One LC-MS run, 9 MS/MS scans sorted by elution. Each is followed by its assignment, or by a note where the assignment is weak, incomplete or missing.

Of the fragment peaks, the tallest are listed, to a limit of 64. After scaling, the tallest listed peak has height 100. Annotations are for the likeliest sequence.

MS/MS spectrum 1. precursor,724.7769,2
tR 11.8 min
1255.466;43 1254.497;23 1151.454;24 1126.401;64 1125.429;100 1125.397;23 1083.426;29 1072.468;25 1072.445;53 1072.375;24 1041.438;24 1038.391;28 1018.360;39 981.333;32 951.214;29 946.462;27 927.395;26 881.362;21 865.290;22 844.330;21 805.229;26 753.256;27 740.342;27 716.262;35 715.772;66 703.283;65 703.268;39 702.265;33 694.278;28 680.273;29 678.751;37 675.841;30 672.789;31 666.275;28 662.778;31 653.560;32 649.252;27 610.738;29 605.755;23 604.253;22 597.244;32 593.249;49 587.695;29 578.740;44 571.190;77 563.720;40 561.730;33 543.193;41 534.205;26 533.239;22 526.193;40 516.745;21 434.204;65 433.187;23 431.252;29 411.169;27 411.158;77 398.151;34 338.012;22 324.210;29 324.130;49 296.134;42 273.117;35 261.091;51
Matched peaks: 411.17 -> y6++, 1038.39 -> y8 +C[Carbamidomethyl]G, 1125.43 -> y9 +S, 324.13 -> b2 +H[Carbamidomethyl]E, 411.16 -> b3 +S, 571.19 -> b4 +C[Carbamidomethyl], 296.13 -> a2, 543.19 -> a4, 715.77 -> precursor-H2O++, 716.26 -> precursor-NH3++
Likeliest peptide: H[Carbamidomethyl]ESC[Carbamidomethyl]GQC[Carbamidomethyl]TPC[Carbamidomethyl]R, long shot / HE[Carbamidomethyl]SC[Carbamidomethyl]GQC[Carbamidomethyl]TPC[Carbamidomethyl]R, long shot / [Carbamidomethyl]-HESC[Carbamidomethyl]GQC[Carbamidomethyl]TPC[Carbamidomethyl]R, long shot
Localization is not certain.

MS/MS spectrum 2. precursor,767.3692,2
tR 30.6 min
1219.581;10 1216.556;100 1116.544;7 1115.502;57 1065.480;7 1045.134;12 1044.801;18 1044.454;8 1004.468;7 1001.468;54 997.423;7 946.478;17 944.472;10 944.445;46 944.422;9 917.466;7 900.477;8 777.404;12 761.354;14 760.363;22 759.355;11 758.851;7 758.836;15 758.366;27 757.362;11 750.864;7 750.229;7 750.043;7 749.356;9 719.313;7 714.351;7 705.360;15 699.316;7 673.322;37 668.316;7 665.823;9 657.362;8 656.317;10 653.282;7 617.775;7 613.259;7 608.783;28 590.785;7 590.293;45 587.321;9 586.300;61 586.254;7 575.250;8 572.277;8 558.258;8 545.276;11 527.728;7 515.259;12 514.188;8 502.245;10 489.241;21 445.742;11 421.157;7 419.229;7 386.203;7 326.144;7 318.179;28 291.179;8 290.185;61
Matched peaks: 489.24 -> y4, 586.30 -> y5 +P, 673.32 -> y6 +S, 760.36 -> y7 +S, 944.45 -> y9 +PS, 1001.47 -> y10 +G, 1115.50 -> y11 +N, 558.26 -> y11++, 1216.56 -> y12 +T, 608.78 -> y12++, 318.18 -> b2 +[Carbamidomethyl]-FL, 419.23 -> b3 +T, 590.29 -> b5 +NG, 656.32 -> y13-H2O++, 515.26 -> b4-H2O, 572.28 -> b5-H2O, 757.36 -> b7-NH3, 290.19 -> a2, 758.37 -> precursor-H2O++, 758.85 -> precursor-NH3++, 386.20 -> int(LTNG), 759.36 -> precursor-NH3++ 13C
Likeliest peptide: [Carbamidomethyl]-FLTNGPSSSPGQER, likely

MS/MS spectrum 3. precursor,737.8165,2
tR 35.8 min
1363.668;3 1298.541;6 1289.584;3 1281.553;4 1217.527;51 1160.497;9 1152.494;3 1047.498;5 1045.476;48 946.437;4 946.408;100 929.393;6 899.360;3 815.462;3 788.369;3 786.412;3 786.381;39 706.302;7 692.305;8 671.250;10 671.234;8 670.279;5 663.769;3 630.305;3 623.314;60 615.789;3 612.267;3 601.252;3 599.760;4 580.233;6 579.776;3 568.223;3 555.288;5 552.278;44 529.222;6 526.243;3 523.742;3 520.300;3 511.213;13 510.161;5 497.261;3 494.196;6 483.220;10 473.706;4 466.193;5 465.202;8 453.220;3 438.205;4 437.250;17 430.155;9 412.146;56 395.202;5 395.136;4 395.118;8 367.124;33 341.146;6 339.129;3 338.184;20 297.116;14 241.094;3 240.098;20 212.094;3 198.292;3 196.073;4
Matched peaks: 338.18 -> y2 +YR, 437.25 -> y3 +V, 552.28 -> y4 +D, 623.31 -> y5 +A, 786.38 -> y6 +Y, 946.41 -> y7 +C[Carbamidomethyl], 473.71 -> y7++, 1045.48 -> y8 +V, 1160.50 -> y9 +D, 1217.53 -> y10 +G, 430.16 -> b4, 529.22 -> b5 +V, 929.39 -> y7-NH3, 465.20 -> y7-NH3++, 240.10 -> b2-H2O, 297.12 -> b3-H2O, 412.15 -> b4-H2O, 511.21 -> b5-H2O, 671.25 -> b6-H2O, 395.14 -> int(C[Carbamidomethyl]YA), 510.16 -> int(C[Carbamidomethyl]YAD)
Likeliest peptide: E[Carbamidomethyl]AGDVC[Carbamidomethyl]YADVYR, long shot / [Carbamidomethyl]-EAGDVC[Carbamidomethyl]YADVYR, long shot
Localization is not certain.

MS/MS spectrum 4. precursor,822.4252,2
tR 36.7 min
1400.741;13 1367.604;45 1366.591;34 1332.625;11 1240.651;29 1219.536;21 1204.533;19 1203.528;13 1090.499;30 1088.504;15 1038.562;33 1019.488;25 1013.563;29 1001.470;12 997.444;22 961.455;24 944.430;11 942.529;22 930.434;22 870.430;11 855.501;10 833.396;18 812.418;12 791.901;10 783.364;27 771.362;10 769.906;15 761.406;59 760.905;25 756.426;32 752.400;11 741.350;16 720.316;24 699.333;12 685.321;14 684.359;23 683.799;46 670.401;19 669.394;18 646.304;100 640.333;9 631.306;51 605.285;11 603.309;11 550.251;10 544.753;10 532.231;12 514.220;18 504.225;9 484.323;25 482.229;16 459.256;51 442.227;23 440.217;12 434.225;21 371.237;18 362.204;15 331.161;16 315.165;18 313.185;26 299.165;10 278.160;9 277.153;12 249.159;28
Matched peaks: 362.20 -> y4, 459.26 -> y5 +P, 669.39 -> y7 +PI, 756.43 -> y8 +S, 855.50 -> y9 +V, 942.53 -> y10 +S, 1013.56 -> y11 +A, 1400.74 -> y15, 331.16 -> b3 +[Carbamidomethyl]-SVS, 532.23 -> b5 +SN, 631.31 -> b6 +V, 442.23 -> y5-NH3, 685.32 -> b7-NH3, 771.36 -> b8-H2O, 870.43 -> b9-H2O, 603.31 -> a6
Likeliest peptide: [Carbamidomethyl]-SVSSNVASVSPIPAGSK, toss-up

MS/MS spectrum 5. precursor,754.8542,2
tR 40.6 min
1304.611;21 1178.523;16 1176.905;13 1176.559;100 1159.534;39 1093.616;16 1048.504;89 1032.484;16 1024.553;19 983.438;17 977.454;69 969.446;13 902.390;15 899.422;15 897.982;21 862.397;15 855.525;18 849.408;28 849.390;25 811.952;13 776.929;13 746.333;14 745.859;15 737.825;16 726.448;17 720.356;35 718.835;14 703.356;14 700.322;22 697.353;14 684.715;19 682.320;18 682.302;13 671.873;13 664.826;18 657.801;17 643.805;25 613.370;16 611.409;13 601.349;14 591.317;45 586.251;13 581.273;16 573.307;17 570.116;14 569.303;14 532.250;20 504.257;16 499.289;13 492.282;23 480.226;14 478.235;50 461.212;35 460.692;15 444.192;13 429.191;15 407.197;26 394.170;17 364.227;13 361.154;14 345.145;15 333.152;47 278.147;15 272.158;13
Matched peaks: 407.20 -> y3 +EMK, 478.24 -> y4 +A, 591.32 -> y5 +L, 720.36 -> y6 +E, 849.41 -> y7 +E, 977.45 -> y8 +Q, 1048.50 -> y9 +A, 1176.56 -> y10 +Q, 1304.61 -> y11 +Q, 333.15 -> b2 +[Carbamidomethyl]-FQ, 461.21 -> b3 +Q, 532.25 -> b4 +A, 573.31 -> y5-H2O, 480.23 -> y8-H2O++, 1159.53 -> y10-NH3, 643.81 -> y11-H2O++, 444.19 -> b3-NH3, 504.26 -> a4, 745.86 -> precursor-H2O++, 746.33 -> precursor-NH3++
Likeliest peptide: [Carbamidomethyl]-FQQAQEELAEMK, very likely
Bond coverage: 9 of 11
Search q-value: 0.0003
Protein match: Ankycorbin (RAI14, Q9P0K7)
Stretches of unproven order: E10-K12

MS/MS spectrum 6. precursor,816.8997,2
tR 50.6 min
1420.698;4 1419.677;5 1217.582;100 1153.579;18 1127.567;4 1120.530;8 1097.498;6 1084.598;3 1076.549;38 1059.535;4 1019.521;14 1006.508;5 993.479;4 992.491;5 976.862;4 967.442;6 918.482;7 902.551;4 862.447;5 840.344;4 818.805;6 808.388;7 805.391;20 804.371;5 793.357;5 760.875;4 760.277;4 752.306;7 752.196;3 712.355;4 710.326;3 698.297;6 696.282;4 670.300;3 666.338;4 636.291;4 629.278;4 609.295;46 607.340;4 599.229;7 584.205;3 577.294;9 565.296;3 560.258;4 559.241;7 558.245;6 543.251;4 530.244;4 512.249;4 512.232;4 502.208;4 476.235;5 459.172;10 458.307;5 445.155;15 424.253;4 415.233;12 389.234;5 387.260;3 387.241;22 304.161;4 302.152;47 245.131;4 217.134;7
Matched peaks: nothing assigned
Likeliest peptide: not identified

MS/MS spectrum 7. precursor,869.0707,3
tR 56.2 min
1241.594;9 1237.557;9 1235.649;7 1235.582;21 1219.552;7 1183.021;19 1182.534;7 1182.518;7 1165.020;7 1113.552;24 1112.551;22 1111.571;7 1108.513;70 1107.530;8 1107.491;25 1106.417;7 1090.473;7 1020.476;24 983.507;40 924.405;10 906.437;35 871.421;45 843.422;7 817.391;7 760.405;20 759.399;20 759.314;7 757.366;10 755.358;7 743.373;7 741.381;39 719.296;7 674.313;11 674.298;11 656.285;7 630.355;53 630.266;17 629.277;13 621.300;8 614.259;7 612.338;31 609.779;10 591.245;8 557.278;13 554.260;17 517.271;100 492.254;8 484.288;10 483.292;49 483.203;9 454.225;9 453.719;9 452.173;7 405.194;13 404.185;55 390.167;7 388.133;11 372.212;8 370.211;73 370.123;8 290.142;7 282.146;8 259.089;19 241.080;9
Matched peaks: 290.14 -> y2 +DR, 404.19 -> y3 +N, 517.27 -> y4 +L, 630.36 -> y5 +L, 759.40 -> y6 +E, 906.44 -> y7 +M[Oxidation], 453.72 -> y7++, 1020.48 -> y8 +N, 1107.49 -> y9 +S, 554.26 -> y9++, 1235.58 -> y10 +Q, 1182.53 -> y19++, 370.21 -> b3 +[Carbamidomethyl]-IAQ, 483.29 -> b4 +L, 612.34 -> b5 +E, 741.38 -> b6 +E, 983.51 -> b8 +EL, 1112.55 -> b9 +E, 1241.59 -> b10 +E, 1090.47 -> y9-NH3, 609.78 -> y10-NH3++, 674.30 -> y11-NH3++, 924.41 -> y15-NH3++, 370.12 -> int(EEE-H2O), 388.13 -> int(EEE), 454.23 -> y7++ 13C, 1113.55 -> b9 13C
Likeliest peptide: [Carbamidomethyl]-IAQLEEELEEEQSNM[Oxidation]ELLNDR, likely

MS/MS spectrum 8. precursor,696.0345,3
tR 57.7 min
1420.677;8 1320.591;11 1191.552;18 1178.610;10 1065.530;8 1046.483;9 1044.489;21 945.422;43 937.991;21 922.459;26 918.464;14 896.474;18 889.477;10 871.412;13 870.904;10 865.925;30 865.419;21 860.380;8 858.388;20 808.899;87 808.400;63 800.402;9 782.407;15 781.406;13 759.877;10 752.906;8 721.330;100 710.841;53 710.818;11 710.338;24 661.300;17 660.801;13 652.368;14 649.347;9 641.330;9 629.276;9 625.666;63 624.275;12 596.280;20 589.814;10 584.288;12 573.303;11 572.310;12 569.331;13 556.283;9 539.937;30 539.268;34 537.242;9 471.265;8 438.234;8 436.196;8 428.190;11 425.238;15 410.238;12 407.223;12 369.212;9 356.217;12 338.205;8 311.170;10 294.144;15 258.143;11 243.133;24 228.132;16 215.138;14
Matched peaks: 1065.53 -> y9, 1178.61 -> y10 +I, 589.81 -> y10++, 896.47 -> y15++
Likeliest peptide: KYSFHKNIVSFYGAFFK at M+3, long shot / KEWSGLLEELARNGQIDK, long shot
Different peptides fit this precursor.

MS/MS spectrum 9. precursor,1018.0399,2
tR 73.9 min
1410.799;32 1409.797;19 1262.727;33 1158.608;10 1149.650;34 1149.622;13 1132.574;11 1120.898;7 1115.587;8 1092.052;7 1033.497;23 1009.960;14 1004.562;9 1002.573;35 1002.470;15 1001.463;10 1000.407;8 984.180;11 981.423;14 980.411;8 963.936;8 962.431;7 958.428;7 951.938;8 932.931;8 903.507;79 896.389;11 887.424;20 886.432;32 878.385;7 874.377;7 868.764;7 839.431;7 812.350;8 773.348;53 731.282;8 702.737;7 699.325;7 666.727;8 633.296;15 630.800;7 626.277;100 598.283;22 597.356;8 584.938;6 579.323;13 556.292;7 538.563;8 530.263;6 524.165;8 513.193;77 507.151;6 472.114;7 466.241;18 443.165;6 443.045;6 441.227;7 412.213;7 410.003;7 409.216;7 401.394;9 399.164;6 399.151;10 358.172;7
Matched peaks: 409.22 -> y3 +YAR, 466.24 -> y4 +G, 579.32 -> y5 +I, 903.51 -> y8 +PNL, 1002.57 -> y9 +V, 1149.65 -> y10 +F, 1262.73 -> y11 +L, 1409.80 -> y12 +F, 399.15 -> b3 +[Carbamidomethyl]-PDE, 513.19 -> b4 +N, 626.28 -> b5 +I, 773.35 -> b6 +F, 886.43 -> b7 +L, 1033.50 -> b8 +F, 1132.57 -> b9 +V, 598.28 -> a5, 1410.80 -> y12 13C
Likeliest peptide: [Carbamidomethyl]-PDENIFLFVPNLIGYAR, likely

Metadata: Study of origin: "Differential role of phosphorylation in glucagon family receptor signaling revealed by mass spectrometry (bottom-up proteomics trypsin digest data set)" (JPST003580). The sample derives from Homo sapiens. Recorded for this sample: strain: FreeStyle 293-F; material: cells; treatment: vehicle (DMSO); time: 10 min. The peptides result from digestion with trypsin.